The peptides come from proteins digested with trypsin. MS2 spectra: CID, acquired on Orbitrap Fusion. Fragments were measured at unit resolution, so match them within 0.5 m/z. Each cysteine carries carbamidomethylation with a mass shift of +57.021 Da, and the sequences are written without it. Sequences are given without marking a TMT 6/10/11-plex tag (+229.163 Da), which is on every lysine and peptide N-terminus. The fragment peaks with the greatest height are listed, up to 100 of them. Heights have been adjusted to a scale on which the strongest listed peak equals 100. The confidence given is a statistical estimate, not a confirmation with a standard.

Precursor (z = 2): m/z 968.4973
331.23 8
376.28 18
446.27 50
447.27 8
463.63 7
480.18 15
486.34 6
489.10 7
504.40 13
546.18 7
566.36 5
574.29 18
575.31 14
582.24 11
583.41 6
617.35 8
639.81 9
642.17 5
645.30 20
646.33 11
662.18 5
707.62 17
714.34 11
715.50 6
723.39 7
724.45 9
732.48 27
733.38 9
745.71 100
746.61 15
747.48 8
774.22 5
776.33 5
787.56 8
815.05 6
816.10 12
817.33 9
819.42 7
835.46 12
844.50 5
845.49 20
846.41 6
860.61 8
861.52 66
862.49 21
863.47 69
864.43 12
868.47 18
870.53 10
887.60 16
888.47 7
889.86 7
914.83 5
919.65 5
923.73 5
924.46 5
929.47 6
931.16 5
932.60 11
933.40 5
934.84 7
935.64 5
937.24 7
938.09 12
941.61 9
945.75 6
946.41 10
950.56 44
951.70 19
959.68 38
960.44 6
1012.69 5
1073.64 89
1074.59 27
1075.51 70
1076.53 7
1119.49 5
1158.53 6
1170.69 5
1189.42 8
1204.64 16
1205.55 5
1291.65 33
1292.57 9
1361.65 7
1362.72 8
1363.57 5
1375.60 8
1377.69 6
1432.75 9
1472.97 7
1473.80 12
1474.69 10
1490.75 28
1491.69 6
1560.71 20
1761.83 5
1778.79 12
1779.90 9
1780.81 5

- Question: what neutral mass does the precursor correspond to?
  The m/z less the proton mass (1.00728), all multiplied by 2, is 1934.980 Da.

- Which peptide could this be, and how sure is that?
  TDQASMPDNTAAQK, 99%

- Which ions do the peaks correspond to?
  * 331.23 = b1
* 376.28 = y1
* 446.27 = b2
* 447.27 = b2 M+1
* 486.34 = y2-H2O
* 504.40 = y2
* 574.29 = b3
* 617.35 = a4
* 645.30 = b4
* 714.34 = b5-H2O
* 732.48 = b5
* 733.38 = b5 M+1
* 745.71 = y12++
* 747.48 = y5
* 835.46 = a6
* 844.50 = y6-NH3
* 845.49 = b6-H2O
* 861.52 = y6
* 862.49 = y6 M+1
* 863.47 = b6
* 864.43 = b6 M+1
* 959.68 = precursor-H2O++
* 1073.64 = y8
* 1074.59 = y8 M+1
* 1075.51 = b8
* 1076.53 = b8 M+1
* 1189.42 = b9
* 1204.64 = y9
* 1205.55 = y9 M+1
* 1291.65 = y10
* 1292.57 = y10 M+1
* 1361.65 = b11
* 1362.72 = y11
* 1363.57 = y11 M+1
* 1432.75 = b12
* 1473.80 = y12-NH3
* 1474.69 = y12-NH3 M+1
* 1490.75 = y12
* 1491.69 = y12 M+1
* 1560.71 = b13

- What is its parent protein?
  Myosin-11 (MYH11, P35749), residues 367 to 380 (shared; other genes: 1).

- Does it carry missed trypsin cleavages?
  None.

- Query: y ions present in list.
  y1, y2, y5, y6, y8, y9, y10, y11 and y12.

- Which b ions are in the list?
  b1, b2, b3, b4, b5, b6, b8, b9, b11, b12 and b13.